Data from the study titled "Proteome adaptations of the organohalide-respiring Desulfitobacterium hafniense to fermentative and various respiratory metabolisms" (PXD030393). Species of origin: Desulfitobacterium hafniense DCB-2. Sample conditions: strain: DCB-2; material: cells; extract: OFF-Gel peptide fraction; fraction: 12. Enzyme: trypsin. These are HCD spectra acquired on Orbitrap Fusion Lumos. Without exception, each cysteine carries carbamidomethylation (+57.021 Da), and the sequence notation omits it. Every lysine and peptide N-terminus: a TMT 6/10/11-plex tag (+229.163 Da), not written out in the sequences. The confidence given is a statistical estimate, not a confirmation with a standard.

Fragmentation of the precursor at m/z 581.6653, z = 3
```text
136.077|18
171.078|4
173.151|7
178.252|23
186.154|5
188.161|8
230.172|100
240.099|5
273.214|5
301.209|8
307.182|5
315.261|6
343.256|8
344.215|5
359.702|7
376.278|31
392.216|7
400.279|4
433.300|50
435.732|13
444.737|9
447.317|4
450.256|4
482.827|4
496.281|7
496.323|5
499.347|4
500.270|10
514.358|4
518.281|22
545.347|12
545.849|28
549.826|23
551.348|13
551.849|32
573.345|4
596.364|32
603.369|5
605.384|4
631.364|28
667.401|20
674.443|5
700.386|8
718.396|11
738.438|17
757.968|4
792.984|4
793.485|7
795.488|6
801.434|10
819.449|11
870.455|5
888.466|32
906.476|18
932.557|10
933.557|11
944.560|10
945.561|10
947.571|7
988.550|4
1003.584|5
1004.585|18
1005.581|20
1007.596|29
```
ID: NSSLSTSVAAYGK
Certainty: high, 99%
Other contenders: -
Calculated mass: 1741.9616 Da; Precursor error: +7.1 ppm; Bonds covered: 11 of 12; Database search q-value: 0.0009; Protein's organism: Desulfitobacterium hafniense; Neutral mass: 1741.974 Da; Termini: one end was not made by the enzyme
What each peak is: 376.278 y1+; 433.300 y2+; 596.364 y3+; 667.401 y4+; 738.438 y5+; 700.386 y12++; 344.215 b1+; 518.281 b3+; 631.364 b4+; 718.396 b5+; 819.449 b6+; 906.476 b7+; 500.270 b3-H2O+; 801.434 b6-H2O+; 888.466 b7-H2O+; 603.369 a4+; 136.077 immonium Y; 230.172 intact tag